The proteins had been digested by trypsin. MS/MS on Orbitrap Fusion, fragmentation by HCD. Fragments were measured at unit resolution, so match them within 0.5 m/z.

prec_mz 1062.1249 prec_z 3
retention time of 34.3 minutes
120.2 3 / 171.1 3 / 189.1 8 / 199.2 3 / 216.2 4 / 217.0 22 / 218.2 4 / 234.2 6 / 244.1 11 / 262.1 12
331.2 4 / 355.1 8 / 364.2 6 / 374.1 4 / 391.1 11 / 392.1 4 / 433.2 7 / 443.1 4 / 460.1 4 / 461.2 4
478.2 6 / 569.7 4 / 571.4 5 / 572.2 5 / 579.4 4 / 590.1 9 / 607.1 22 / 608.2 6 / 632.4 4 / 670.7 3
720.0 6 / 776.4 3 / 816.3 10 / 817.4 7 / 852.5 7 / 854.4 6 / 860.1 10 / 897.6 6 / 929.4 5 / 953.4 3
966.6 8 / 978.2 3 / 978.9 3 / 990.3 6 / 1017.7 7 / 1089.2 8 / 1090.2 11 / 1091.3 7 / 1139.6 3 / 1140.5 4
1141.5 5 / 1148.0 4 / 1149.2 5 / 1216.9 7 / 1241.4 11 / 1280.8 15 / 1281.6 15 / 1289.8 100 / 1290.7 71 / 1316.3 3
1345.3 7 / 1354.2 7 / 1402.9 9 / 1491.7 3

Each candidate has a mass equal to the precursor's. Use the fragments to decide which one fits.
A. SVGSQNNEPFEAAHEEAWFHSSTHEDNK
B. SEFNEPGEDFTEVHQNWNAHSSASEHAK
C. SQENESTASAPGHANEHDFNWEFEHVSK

Candidate B, SEFNEPGEDFTEVHQNWNAHSSASEHAK. The b and y ion matches total 4 for A, 17 for B and 6 for C.

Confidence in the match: very strong, 99%
Annotated peaks:
F immonium 120.2
a2 189.1
b2-H2O 199.2
b2 217.0
y3 355.1
b3 364.2
b4-H2O 460.1
b4 478.2
y11^2 569.7
y5 571.4
b5-NH3 590.1
b5 607.1
b5 isotope 608.2
y13^2 720.0
y8 816.3
y15^2 852.5
y23^3 860.1
y9 953.4
y17^2 966.6
y19^2 1090.2
y20^2 1148.0
y22^2 1241.4
y23-H2O^2 1280.8
y23^2 1289.8
y24^2 1354.2
y25-NH3^2 1402.9